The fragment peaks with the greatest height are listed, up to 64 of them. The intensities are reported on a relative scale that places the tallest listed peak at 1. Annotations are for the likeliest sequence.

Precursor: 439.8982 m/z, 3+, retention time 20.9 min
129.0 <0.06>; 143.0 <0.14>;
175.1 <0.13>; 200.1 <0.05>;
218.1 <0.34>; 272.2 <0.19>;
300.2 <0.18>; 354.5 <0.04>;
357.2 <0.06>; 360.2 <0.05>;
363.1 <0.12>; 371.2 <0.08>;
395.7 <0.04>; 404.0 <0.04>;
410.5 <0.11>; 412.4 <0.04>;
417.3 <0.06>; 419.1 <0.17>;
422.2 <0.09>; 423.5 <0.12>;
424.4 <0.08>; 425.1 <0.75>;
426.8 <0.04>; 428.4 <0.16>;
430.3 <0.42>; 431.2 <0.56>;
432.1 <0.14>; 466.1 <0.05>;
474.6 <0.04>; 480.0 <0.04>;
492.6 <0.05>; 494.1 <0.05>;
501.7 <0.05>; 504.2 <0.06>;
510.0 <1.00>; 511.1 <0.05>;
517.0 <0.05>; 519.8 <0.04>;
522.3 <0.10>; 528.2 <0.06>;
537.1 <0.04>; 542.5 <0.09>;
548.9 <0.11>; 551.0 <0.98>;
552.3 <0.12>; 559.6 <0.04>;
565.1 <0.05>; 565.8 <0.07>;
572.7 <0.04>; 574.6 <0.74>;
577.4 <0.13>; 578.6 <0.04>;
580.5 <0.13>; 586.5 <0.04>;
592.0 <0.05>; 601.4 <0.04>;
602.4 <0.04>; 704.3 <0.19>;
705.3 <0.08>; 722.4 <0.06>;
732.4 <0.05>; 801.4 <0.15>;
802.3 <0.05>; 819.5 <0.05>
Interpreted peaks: y2 +AK at 218.1; y5 +PFD at 577.4; y7 +NK at 819.5; y7(2+) at 410.5; y9(2+) +AQ at 510.0; y10(2+) +E at 574.6; b2 +(cam)-IE at 300.2; b9(2+) at 551.0; b10(2+) +A at 586.5; y7-H2O at 801.4; a1 at 143.0; a2 at 272.2; b3 or b6(2+) at 371.2; y5 M+1 at 578.6; y7-H2O M+1 at 802.3
Best match: (cam)-IEAQNKPFDAK (60%) or IE(cam)AQNKPFDAK (10%) or anything else (30%)
The peaks do not settle the modification site.
Observed mass: 1316.673 Da

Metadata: Taxonomy: Mus musculus. Sample conditions: strain: C57BL/6J; material: soleus muscle; treatment: hindlimb unloading. The digestion used trypsin. The data come from LTQ Orbitrap Elite. Fragment m/z values are accurate only to about 0.5.